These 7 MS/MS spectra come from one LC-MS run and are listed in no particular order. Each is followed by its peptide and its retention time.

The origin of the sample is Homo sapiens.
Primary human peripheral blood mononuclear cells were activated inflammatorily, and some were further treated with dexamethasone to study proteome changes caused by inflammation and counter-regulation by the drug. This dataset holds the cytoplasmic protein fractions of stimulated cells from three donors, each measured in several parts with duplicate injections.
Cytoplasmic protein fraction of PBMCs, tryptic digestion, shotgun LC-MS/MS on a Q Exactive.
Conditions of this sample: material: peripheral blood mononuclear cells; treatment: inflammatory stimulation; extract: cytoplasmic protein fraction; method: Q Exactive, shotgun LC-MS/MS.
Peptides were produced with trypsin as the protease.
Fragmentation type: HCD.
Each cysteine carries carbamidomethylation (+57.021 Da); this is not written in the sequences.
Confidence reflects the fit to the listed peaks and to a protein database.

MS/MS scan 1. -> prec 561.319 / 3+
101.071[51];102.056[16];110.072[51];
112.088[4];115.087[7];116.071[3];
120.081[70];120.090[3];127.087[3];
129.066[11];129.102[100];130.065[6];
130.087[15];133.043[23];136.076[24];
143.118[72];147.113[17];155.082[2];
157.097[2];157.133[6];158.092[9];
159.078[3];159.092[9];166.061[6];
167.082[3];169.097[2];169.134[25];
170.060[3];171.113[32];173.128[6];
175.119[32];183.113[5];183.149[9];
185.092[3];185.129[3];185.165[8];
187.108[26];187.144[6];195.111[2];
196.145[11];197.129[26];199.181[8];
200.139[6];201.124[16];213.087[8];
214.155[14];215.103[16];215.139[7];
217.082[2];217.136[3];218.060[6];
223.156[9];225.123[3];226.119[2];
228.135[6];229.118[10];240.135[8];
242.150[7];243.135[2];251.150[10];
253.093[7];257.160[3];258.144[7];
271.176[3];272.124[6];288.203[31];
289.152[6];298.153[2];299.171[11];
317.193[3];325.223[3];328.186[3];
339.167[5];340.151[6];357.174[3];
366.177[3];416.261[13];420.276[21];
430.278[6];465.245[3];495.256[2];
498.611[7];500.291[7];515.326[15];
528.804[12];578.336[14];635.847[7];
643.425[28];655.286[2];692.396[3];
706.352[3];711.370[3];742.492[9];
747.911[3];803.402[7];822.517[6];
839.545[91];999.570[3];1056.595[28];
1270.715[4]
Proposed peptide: GLQIDVGCPVKVQLR
Posterior probability: 99%
Marked peaks:
m/z 101.071: Imm-Q
m/z 112.088: Imm-R-NH3
m/z 133.043: Imm-C(cam)
m/z 143.118: a2
m/z 158.092: y1-NH3
m/z 171.113: b2
m/z 175.119: y1
m/z 271.176: a3
m/z 272.124: internal DVG
m/z 288.203: y2
m/z 299.171: b3
m/z 325.223: internal PVK
m/z 328.186: internal IDV
m/z 357.174: internal QID
m/z 416.261: y3
m/z 420.276: y7²⁺
m/z 500.291: y8²⁺
m/z 515.326: y4
m/z 528.804: y9²⁺
m/z 578.336: y10²⁺
m/z 635.847: y11²⁺
m/z 643.425: y5
m/z 692.396: y12²⁺
m/z 742.492: y6
m/z 747.911: y13-NH3²⁺
m/z 822.517: y7-NH3
m/z 839.545: y7
m/z 999.570: y8
m/z 1056.595: y9
tR = 141.7 min

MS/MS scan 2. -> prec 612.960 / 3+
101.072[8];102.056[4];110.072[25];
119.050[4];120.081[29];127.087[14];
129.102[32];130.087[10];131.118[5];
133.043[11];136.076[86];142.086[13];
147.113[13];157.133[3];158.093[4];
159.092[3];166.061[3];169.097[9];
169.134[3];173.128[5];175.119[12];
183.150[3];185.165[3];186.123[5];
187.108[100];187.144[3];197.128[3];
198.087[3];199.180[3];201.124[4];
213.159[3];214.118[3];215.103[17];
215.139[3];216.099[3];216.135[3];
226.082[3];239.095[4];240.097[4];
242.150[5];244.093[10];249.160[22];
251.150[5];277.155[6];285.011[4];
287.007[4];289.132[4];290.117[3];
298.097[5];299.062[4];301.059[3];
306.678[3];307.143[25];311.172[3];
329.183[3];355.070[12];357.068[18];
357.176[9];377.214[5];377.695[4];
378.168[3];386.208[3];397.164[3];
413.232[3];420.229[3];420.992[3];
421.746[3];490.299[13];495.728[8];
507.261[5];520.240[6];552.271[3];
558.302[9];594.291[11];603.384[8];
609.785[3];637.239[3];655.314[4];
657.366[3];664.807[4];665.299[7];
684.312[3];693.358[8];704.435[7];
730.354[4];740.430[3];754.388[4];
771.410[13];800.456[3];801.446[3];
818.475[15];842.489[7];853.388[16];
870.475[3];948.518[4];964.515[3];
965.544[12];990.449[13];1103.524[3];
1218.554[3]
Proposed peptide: DVYLQDIHCVSSLCK
Posterior probability: 99%
Marked peaks:
m/z 101.072: Imm-Q
m/z 110.072: Imm-H
m/z 129.102: y1-H2O
m/z 130.087: y1-NH3
m/z 133.043: Imm-C(cam)
m/z 136.076: Imm-Y
m/z 147.113: y1
m/z 173.128: internal SL-CO
m/z 187.108: a2
m/z 201.124: internal SL
m/z 215.103: b2
m/z 216.099: internal QD-CO
m/z 242.150: internal LQ
m/z 244.093: internal QD
m/z 249.160: internal YL-CO
m/z 251.150: internal IH
m/z 277.155: internal YL
m/z 289.132: y5-NH3²⁺
m/z 290.117: y2-NH3
m/z 298.097: internal HC
m/z 307.143: y2
m/z 357.176: internal LQD
m/z 378.168: b3
m/z 397.164: internal HCV
m/z 420.229: y3
m/z 495.728: y8²⁺
m/z 507.261: y4
m/z 520.240: internal YLQD
m/z 552.271: y9²⁺
m/z 594.291: y5
m/z 609.785: y10²⁺
m/z 664.807: y11-H2O²⁺
m/z 665.299: y11-NH3²⁺
m/z 693.358: y6
m/z 730.354: y12²⁺
m/z 853.388: y7
m/z 990.449: y8
m/z 1103.524: y9
m/z 1218.554: y10
tR = 131.5 min

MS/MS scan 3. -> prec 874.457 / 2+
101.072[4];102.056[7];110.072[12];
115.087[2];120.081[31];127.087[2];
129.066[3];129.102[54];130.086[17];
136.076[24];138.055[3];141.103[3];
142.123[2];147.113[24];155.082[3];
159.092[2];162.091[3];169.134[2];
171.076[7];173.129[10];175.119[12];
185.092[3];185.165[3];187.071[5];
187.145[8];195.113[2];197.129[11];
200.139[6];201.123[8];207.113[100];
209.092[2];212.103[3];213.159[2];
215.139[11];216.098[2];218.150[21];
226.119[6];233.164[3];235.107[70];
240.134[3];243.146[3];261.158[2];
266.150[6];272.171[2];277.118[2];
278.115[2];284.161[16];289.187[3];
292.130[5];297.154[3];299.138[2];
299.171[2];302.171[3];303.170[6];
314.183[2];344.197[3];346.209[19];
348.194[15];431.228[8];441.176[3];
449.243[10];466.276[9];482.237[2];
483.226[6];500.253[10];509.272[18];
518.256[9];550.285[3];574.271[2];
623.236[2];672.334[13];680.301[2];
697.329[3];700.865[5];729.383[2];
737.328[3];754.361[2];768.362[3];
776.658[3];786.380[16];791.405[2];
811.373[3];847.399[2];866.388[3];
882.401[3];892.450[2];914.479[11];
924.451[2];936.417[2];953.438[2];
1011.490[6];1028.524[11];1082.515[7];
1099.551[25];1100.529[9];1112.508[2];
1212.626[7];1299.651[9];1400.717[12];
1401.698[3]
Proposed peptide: SFITSIANKNYYGAAK
Posterior probability: 99%
Marked peaks:
m/z 101.072: internal GA-CO
m/z 120.081: Imm-F
m/z 129.066: internal GA
m/z 129.102: y1-H2O
m/z 130.086: y1-NH3
m/z 136.076: Imm-Y
m/z 147.113: y1
m/z 187.145: internal IT-CO
m/z 197.129: internal IT-H2O
m/z 200.139: y2-H2O
m/z 201.123: y2-NH3
m/z 207.113: a2
m/z 215.139: internal IT
m/z 218.150: y2
m/z 233.164: internal FI-CO
m/z 235.107: b2
m/z 243.146: internal NK
m/z 261.158: internal FI
m/z 278.115: internal NY
m/z 284.161: internal ITS-H2O
m/z 289.187: y3
m/z 292.130: internal YGA
m/z 299.171: internal IAN
m/z 302.171: internal ITS
m/z 314.183: internal ANK
m/z 346.209: y4
m/z 348.194: b3
m/z 431.228: b4-H2O
m/z 441.176: internal NYY
m/z 449.243: b4
m/z 509.272: y5
m/z 518.256: b5-H2O
m/z 550.285: y10²⁺
m/z 672.334: y6
m/z 700.865: y13²⁺
m/z 786.380: y7
m/z 914.479: y8
m/z 1011.490: y9-NH3
m/z 1028.524: y9
m/z 1082.515: y10-NH3
m/z 1099.551: y10
m/z 1212.626: y11
m/z 1299.651: y12
m/z 1400.717: y13
tR = 119.7 min

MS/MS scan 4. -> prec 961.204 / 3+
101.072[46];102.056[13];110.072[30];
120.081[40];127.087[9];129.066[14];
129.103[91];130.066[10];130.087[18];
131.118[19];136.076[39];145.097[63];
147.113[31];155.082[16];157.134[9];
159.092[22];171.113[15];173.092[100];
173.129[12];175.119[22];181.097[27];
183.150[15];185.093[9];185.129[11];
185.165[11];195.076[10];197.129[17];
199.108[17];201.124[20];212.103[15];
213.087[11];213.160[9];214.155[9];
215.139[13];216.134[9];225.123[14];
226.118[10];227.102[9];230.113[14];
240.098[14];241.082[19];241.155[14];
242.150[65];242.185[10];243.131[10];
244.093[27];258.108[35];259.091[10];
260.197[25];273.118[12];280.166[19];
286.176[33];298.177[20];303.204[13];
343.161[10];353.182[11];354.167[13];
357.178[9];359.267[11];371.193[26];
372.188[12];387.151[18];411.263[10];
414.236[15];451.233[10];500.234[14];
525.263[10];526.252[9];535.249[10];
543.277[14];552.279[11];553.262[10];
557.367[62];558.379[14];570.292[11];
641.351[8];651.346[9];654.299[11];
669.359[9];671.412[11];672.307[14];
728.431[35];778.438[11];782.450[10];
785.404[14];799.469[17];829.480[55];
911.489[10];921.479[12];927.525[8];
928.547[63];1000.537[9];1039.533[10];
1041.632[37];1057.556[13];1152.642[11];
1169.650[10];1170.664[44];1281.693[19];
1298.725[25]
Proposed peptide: TALQEEIKSKVDQIQEIVTGNPTVIK
Posterior probability: 99%
Marked peaks:
m/z 101.072: Imm-Q
m/z 102.056: Imm-E
m/z 129.103: y1-H2O
m/z 130.087: y1-NH3
m/z 145.097: a2
m/z 147.113: y1
m/z 155.082: b2-H2O
m/z 173.092: b2
m/z 242.185: y2-H2O
m/z 260.197: y2
m/z 273.118: internal TGN
m/z 280.166: internal PTV-H2O
m/z 286.176: b3
m/z 298.177: internal PTV
m/z 343.161: internal VDQ
m/z 353.182: internal LQE-H2O
m/z 357.178: internal DQI
m/z 359.267: y3
m/z 371.193: internal LQE
m/z 372.188: internal VTGN
m/z 387.151: internal QEE
m/z 411.263: internal PTVI
m/z 414.236: b4
m/z 500.234: internal LQEE
m/z 525.263: b5-H2O
m/z 526.252: b5-NH3
m/z 543.277: b5
m/z 557.367: y5
m/z 641.351: y12-NH3²⁺
m/z 671.412: y6
m/z 728.431: y7
m/z 785.404: b7
m/z 829.480: y8
m/z 927.525: y25³⁺
m/z 928.547: y9
m/z 1000.537: b9
m/z 1041.632: y10
m/z 1170.664: y11
m/z 1298.725: y12
tR = 221.4 min

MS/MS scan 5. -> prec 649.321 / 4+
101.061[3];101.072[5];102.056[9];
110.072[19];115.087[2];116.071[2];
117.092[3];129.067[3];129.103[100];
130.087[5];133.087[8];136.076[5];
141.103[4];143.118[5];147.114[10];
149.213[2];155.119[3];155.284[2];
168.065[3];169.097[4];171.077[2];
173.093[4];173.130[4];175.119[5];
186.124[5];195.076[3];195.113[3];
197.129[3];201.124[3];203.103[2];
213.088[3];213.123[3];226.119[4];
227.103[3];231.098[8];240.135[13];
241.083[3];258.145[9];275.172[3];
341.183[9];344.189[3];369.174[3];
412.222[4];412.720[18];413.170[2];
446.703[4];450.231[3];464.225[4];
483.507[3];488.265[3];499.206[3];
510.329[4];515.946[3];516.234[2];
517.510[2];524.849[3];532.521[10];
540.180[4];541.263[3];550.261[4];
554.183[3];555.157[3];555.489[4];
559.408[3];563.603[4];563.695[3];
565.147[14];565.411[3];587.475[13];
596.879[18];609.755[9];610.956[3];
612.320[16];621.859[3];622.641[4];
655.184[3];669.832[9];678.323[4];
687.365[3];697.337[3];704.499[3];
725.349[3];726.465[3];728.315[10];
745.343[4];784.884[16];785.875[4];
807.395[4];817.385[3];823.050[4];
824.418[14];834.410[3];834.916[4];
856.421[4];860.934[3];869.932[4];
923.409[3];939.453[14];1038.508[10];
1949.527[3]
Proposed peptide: KEEEPDKAVTEDGKVDYRTEQK
Posterior probability: 99%
Marked peaks:
m/z 101.072: Imm-Q
m/z 102.056: Imm-E
m/z 129.103: y1-H2O
m/z 130.087: y1-NH3
m/z 136.076: Imm-Y
m/z 147.114: y1
m/z 240.135: b2-H2O
m/z 258.145: b2
m/z 275.172: y2
m/z 341.183: internal PDK
m/z 369.174: b3-H2O
m/z 412.222: internal PDKA
m/z 412.720: y6²⁺
m/z 464.225: b8²⁺
m/z 499.206: b4-NH3
m/z 516.234: b4
m/z 550.261: internal YRTE
m/z 612.320: y10²⁺
m/z 669.832: y11²⁺
m/z 697.337: b18³⁺
m/z 725.349: y12-H2O²⁺
m/z 728.315: b6
m/z 784.884: y13²⁺
m/z 807.395: y6-NH3
m/z 824.418: y6
m/z 834.410: y14²⁺
m/z 834.916: y14²⁺+i
m/z 856.421: b7
m/z 860.934: y15-H2O²⁺
m/z 869.932: y15²⁺
m/z 939.453: y7
m/z 1038.508: y8
tR = 15.6 min

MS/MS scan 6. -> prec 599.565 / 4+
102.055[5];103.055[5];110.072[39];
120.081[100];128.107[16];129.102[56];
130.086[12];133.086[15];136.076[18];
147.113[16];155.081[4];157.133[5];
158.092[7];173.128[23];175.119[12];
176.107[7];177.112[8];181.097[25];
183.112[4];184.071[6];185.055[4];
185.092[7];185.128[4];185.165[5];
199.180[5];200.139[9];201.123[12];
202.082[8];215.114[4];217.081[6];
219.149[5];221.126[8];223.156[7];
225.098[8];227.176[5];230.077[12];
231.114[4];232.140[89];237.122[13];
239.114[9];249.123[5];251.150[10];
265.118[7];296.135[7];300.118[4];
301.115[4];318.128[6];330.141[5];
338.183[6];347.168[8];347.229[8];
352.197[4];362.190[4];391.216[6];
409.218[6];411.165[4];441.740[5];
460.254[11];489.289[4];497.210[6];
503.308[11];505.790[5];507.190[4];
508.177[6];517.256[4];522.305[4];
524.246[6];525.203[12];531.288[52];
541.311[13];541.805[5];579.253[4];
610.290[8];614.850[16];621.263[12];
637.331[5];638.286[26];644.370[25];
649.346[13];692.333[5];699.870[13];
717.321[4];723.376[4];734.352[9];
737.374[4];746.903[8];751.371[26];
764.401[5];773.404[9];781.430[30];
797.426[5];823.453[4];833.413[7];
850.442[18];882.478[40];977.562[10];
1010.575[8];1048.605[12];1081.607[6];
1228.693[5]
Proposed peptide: NDASHLLVFTTDAKTHIALDGR
Posterior probability: 99%
Marked peaks:
m/z 110.072: Imm-H
m/z 120.081: Imm-F
m/z 157.133: internal IA-CO
m/z 158.092: y1-NH3
m/z 175.119: y1
m/z 185.128: internal IA
m/z 199.180: internal LL-CO
m/z 200.139: internal AK
m/z 202.082: a2
m/z 215.114: y2-NH3
m/z 217.081: internal TD
m/z 221.126: internal FT-CO
m/z 223.156: internal HL-CO
m/z 225.098: internal SH
m/z 227.176: internal LL
m/z 230.077: b2
m/z 231.114: internal FT-H2O
m/z 232.140: y2
m/z 239.114: internal TH
m/z 249.123: internal FT
m/z 251.150: internal HL
m/z 296.135: internal ASH
m/z 300.118: internal TTD-H2O
m/z 301.115: b3
m/z 318.128: internal TTD
m/z 330.141: y3-NH3
m/z 338.183: internal SHL
m/z 347.168: y3
m/z 352.197: internal THI
m/z 391.216: y7²⁺
m/z 409.218: internal ASHL
m/z 441.740: y8²⁺
m/z 460.254: y4
m/z 497.210: a5
m/z 505.790: y9²⁺
m/z 507.190: b5-H2O
m/z 508.177: b5-NH3
m/z 525.203: b5
m/z 531.288: y5
m/z 541.311: y10²⁺
m/z 610.290: a6
m/z 621.263: b6-NH3
m/z 638.286: b6
m/z 644.370: y6
m/z 649.346: y12²⁺
m/z 699.870: y13²⁺
m/z 723.376: a7
m/z 734.352: b7-NH3
m/z 751.371: b7
m/z 764.401: y7-NH3
m/z 773.404: y14²⁺
m/z 781.430: y7
m/z 833.413: b8-NH3
m/z 850.442: b8
m/z 882.478: y8
m/z 1010.575: y9
m/z 1081.607: y10
tR = 136.4 min

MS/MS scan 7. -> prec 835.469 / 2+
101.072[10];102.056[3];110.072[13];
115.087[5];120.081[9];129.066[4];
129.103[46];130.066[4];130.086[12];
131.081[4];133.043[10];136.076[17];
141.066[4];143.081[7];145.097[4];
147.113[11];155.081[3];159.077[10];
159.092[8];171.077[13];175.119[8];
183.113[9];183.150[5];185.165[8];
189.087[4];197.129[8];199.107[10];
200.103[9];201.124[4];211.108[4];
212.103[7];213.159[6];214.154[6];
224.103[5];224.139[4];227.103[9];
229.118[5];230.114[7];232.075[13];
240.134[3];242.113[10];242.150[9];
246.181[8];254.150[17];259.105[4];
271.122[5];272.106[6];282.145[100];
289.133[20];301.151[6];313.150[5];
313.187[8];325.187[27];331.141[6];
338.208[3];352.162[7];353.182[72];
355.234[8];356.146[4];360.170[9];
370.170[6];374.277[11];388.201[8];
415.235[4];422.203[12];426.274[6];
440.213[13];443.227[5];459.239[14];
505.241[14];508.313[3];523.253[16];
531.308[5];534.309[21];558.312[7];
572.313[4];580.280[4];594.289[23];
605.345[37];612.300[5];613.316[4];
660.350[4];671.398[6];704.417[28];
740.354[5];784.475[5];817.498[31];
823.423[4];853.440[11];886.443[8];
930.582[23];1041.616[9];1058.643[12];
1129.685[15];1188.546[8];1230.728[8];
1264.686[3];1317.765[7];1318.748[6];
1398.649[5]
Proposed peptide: (pyro)-QVAASTAQLLVACKVK
Posterior probability: 99%
Marked peaks:
m/z 101.072: Imm-Q
m/z 115.087: internal AA-CO
m/z 129.103: y1-H2O
m/z 130.086: y1-NH3
m/z 131.081: internal AS-CO
m/z 133.043: Imm-C(cam)
m/z 141.066: internal AS-H2O
m/z 143.081: internal AA
m/z 147.113: y1
m/z 159.077: internal AS
m/z 171.077: internal ST-H2O
m/z 183.113: a2
m/z 185.165: internal LV-CO
m/z 189.087: internal ST
m/z 200.103: internal AQ
m/z 211.108: b2
m/z 212.103: internal AAS-H2O
m/z 213.159: internal LV
m/z 214.154: internal QL-CO
m/z 230.114: internal AAS
m/z 232.075: internal AC
m/z 242.150: internal QL
m/z 246.181: y2
m/z 254.150: a3
m/z 282.145: b3
m/z 289.133: internal CK
m/z 301.151: internal TAQ
m/z 313.187: internal AQL
m/z 325.187: a4
m/z 353.182: b4
m/z 355.234: internal QLL
m/z 360.170: internal ACK
m/z 374.277: y3
m/z 388.201: internal CKV
m/z 422.203: b5-H2O
m/z 426.274: internal AQLL
m/z 440.213: b5
m/z 459.239: internal VACK
m/z 523.253: b6-H2O
m/z 534.309: y4
m/z 594.289: b7-H2O
m/z 605.345: y5
m/z 612.300: b7
m/z 704.417: y6
m/z 740.354: b8
m/z 817.498: y7
m/z 853.440: b9
m/z 930.582: y8
m/z 1041.616: y9-NH3
m/z 1058.643: y9
m/z 1129.685: y10
m/z 1230.728: y11
m/z 1317.765: y12
tR = 149.0 min